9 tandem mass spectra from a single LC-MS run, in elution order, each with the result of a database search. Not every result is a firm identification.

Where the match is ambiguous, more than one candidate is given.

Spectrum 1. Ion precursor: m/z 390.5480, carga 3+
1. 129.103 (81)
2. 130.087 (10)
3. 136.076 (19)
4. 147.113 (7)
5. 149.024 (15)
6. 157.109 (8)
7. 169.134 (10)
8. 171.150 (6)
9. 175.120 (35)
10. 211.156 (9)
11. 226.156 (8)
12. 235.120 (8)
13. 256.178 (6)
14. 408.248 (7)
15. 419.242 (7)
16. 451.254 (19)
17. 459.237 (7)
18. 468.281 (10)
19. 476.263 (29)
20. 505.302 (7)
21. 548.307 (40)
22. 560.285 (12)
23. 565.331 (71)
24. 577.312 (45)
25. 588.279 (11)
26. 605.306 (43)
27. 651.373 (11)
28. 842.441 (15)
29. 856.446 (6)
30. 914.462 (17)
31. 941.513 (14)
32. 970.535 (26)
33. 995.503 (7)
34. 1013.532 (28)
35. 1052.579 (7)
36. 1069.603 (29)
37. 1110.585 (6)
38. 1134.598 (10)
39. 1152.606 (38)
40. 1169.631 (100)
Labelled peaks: 1169.631 is precursor, 565.331 is y4, 577.312 is a5, 605.306 is b5, 548.307 is y4-17, 175.120 is y1, 476.263 is b4, 1013.532 is y8, 136.076 is imm(Y), 451.254 is y3-17, 914.462 is y7, 588.279 is b5-17, 468.281 is y3, 157.109 is y1-18, 235.120 is PH internal, 459.237 is b4-17, 419.242 is b3, 256.178 is b2
Assignment: RVYGEPHRR
How sure: firm, 99%
Cleavages seen: 7 of 8; Neutral mass: 1168.622 Da

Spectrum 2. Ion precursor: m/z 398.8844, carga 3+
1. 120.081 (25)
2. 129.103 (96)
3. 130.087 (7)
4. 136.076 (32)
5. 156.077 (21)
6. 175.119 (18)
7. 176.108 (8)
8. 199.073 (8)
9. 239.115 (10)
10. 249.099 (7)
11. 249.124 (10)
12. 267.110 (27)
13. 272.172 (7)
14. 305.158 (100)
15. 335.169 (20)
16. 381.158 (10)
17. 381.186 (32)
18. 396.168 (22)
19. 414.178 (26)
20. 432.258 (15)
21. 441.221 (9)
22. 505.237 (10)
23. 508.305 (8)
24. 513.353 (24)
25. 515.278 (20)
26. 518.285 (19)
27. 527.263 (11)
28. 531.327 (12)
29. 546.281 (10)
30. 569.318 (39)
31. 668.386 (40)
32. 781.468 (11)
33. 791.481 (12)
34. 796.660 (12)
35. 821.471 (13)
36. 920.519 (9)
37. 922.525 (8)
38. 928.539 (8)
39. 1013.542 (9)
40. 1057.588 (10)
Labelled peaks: 668.386 is y5, 569.318 is y4, 267.110 is b2, 414.178 is b3, 120.081 is imm(F), 396.168 is b3-18, 156.077 is y1, 527.263 is b4, 781.468 is y6, 1057.588 is y8, 239.115 is a2, 441.221 is y3, 928.539 is y7, 249.099 is b2-18
Assignment: HEFIVKREH
How sure: firm, 99%
Cleavages seen: 7 of 8; Neutral mass: 1193.631 Da

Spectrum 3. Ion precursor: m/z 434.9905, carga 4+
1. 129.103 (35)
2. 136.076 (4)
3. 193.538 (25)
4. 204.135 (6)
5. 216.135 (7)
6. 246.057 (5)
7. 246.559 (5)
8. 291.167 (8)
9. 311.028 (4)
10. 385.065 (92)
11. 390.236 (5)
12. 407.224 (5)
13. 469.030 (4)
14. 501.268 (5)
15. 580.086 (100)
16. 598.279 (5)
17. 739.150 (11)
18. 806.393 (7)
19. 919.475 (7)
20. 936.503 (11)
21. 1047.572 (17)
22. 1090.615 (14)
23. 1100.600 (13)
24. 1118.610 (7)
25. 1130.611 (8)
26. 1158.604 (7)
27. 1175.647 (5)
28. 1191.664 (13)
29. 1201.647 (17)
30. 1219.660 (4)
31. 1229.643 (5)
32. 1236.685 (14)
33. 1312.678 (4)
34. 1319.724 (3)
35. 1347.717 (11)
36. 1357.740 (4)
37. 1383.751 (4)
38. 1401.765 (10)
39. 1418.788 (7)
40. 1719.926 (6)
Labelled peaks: 1047.572 is b8, 1201.647 is b10-18, 1090.615 is a9, 1100.600 is b9-18, 1191.664 is a10, 1347.717 is b11, 291.167 is y3, 1118.610 is b9, 919.475 is b7, 806.393 is b6, 204.135 is y2, 390.236 is y4, 407.224 is b10^3+, 501.268 is y5-17, 1219.660 is b10, 136.076 is imm(Y), 1319.724 is a11
Assignment: SNRYERLKATQVSKG
How sure: firm, 99%
Cleavages seen: 8 of 14; Neutral mass: 1735.933 Da

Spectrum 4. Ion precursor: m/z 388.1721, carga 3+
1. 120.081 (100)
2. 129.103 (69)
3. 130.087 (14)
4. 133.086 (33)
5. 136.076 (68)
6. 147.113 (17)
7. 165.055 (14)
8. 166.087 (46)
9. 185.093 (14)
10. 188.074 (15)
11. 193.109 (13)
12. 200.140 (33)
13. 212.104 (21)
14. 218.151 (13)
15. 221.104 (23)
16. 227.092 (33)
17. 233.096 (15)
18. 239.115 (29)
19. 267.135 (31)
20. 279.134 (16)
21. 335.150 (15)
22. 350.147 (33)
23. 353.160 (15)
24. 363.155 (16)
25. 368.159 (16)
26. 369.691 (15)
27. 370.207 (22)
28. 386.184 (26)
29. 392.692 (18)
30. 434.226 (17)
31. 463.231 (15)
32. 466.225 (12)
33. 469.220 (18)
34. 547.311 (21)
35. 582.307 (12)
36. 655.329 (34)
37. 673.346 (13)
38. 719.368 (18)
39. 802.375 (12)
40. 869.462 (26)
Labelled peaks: 120.081 is imm(F), 166.087 is y1, 350.147 is ETH-18 internal, 267.135 is y2, 386.184 is y3-18, 368.159 is ETH internal, 233.096 is a2
Assignment: METHIM(ox)HTF
How sure: tentative, 55%
Could also be: M(ox)ETHIMHTF (speculative, 10%); AAGADPNLGDDF (speculative, 5%)
Neutral mass: 1161.494 Da

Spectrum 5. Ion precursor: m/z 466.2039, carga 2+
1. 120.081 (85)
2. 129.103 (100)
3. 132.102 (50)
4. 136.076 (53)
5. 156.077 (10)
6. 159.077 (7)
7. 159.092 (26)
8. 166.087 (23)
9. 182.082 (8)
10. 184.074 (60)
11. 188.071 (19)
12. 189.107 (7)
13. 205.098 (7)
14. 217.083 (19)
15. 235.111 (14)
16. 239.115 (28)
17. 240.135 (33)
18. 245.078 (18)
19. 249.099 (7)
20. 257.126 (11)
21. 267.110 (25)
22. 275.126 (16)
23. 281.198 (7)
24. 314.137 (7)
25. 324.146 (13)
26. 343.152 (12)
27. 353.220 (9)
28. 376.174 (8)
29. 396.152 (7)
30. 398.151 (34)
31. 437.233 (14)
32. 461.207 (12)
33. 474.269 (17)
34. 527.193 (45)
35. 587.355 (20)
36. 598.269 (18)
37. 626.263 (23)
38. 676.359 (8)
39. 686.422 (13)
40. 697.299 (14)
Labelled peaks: 132.102 is y1, 527.193 is b4, 398.151 is b3, 626.263 is b5, 598.269 is a5, 697.299 is b6, 235.111 is y2
Assignment: MEHEVACL
How sure: firm, 99%
Cleavages seen: 5 of 7; Neutral mass: 930.393 Da

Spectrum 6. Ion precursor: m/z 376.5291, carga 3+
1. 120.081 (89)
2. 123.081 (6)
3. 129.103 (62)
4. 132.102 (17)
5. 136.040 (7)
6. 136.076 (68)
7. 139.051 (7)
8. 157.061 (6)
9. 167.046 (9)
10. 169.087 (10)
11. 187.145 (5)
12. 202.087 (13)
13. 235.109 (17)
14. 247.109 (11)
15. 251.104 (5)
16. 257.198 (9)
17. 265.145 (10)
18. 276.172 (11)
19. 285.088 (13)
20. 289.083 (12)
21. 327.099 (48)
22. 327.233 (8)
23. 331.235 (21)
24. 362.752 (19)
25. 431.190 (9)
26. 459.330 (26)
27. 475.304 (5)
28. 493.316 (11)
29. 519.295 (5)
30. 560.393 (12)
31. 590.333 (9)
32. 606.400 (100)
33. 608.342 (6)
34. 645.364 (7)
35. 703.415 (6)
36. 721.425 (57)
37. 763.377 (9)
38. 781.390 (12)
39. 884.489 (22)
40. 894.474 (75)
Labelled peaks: 606.400 is y5, 120.081 is imm(F), 136.076 is imm(Y), 721.425 is y6, 459.330 is y4, 884.489 is y7, 331.235 is y3, 132.102 is y1, 276.172 is FK internal, 257.198 is KK internal, 703.415 is y6-18, 475.304 is FKKA internal, 519.295 is DFKK internal
Assignment: NEYDFKKAL
How sure: firm, 99%
Cleavages seen: 6 of 8; Neutral mass: 1126.565 Da

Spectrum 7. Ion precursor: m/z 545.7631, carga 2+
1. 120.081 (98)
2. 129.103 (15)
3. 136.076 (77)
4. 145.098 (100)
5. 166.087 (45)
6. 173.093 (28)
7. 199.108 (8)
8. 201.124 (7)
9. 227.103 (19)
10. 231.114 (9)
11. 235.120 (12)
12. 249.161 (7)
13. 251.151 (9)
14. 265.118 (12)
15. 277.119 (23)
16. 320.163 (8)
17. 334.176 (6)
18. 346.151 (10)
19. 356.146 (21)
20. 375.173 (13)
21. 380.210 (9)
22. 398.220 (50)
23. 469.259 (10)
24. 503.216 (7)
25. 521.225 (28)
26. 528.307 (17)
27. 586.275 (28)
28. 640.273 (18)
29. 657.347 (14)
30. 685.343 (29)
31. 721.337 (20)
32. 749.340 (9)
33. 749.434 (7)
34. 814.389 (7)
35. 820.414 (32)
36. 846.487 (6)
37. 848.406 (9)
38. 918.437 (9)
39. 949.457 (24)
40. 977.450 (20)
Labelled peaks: 145.098 is a2, 120.081 is imm(F), 398.220 is FLH internal, 166.087 is y1, 521.225 is y4, 173.093 is b2, 277.119 is y2-18, 356.146 is PEE internal, 227.103 is PE internal, 640.273 is y5-18, 235.120 is HP internal, 469.259 is AFLH internal, 251.151 is LH internal, 918.437 is y7, 199.108 is PE-28 internal, 320.163 is b3, 503.216 is y4-18
Assignment: TAFLHPEEF
How sure: firm, 99%
Cleavages seen: 4 of 8; Neutral mass: 1089.512 Da

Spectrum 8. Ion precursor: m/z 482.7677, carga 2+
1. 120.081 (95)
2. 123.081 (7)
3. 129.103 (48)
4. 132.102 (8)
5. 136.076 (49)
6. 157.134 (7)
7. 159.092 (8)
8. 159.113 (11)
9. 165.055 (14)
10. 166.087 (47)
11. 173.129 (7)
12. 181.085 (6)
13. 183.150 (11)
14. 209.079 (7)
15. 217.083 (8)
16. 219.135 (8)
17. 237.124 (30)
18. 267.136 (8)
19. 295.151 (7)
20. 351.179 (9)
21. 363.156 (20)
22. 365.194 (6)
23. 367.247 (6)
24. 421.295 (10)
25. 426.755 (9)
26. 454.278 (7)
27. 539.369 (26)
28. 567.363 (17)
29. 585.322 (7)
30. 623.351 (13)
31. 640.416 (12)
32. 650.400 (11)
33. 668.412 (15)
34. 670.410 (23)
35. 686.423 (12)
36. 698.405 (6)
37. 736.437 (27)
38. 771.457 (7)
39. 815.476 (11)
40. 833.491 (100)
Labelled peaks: 833.491 is y7, 120.081 is imm(F), 166.087 is y1, 736.437 is y6, 670.410 is a6, 567.363 is PIRSL internal, 668.412 is PIRSLT internal, 623.351 is y5, 815.476 is y7-18, 267.136 is y2, 585.322 is b5, 454.278 is PIRS internal, 367.247 is PIR internal, 698.405 is b6
Assignment: MPIRSLTF
How sure: firm, 99%
Cleavages seen: 6 of 7; Neutral mass: 963.521 Da

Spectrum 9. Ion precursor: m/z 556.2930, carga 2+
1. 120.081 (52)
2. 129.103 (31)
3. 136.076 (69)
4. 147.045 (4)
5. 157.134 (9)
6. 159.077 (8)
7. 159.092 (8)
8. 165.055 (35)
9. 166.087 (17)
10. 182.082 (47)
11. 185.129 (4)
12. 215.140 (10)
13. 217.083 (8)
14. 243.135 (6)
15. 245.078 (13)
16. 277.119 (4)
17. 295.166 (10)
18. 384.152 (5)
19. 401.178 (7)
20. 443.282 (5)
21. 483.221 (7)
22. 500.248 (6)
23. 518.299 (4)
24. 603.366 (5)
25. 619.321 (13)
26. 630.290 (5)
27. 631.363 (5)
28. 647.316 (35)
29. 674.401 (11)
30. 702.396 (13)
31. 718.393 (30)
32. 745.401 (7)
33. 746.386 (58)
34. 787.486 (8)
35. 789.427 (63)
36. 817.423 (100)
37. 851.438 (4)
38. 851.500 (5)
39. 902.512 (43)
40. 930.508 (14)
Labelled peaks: 817.423 is b7, 136.076 is imm(Y), 789.427 is a7, 746.386 is b6, 120.081 is imm(F), 182.082 is y1, 902.512 is a8, 647.316 is b5, 718.393 is a6, 930.508 is b8, 619.321 is a5, 245.078 is b2, 295.166 is y2, 157.134 is AL-28 internal, 217.083 is a2, 401.178 is b3, 483.221 is b4-17, 500.248 is b4, 384.152 is b3-17, 630.290 is b5-17, 185.129 is AL internal
Assignment: DERVFVALY
How sure: firm, 99%
Cleavages seen: 7 of 8; Neutral mass: 1110.571 Da

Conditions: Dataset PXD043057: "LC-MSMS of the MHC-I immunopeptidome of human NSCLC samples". Taxon: Homo sapiens. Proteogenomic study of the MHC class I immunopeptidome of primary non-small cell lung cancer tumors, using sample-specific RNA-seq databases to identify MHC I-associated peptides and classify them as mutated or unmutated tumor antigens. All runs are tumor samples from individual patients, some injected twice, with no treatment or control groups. The analysis was done without digesting the sample with a protease. Spectra from orbitrap.